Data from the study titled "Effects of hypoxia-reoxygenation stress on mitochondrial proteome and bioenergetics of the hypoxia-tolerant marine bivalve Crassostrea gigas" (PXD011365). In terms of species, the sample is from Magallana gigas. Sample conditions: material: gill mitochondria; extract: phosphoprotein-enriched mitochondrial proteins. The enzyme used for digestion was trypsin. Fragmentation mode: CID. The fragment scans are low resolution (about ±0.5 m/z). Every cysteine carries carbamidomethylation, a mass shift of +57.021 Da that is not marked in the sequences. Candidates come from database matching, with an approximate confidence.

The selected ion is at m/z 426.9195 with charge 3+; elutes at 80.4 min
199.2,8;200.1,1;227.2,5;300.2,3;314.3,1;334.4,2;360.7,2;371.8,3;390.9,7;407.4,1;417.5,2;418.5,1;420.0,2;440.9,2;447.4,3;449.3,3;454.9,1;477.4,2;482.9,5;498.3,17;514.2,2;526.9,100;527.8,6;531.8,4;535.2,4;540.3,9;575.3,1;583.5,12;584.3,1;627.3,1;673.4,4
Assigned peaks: 482.9 -> y4; 526.9 -> y9²⁺; 583.5 -> y10²⁺; 498.3 -> b9²⁺
Proposed sequence: IIVDLIEAQHK, probability 99%
Modifications: none; Precursor mass error: +1.8 ppm; Backbone bonds with an ion: 4 of 10; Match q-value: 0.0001; Neutral mass: 1277.737 Da; Residues whose order the peaks leave open: V3-E7, A8-Q9, H10-K11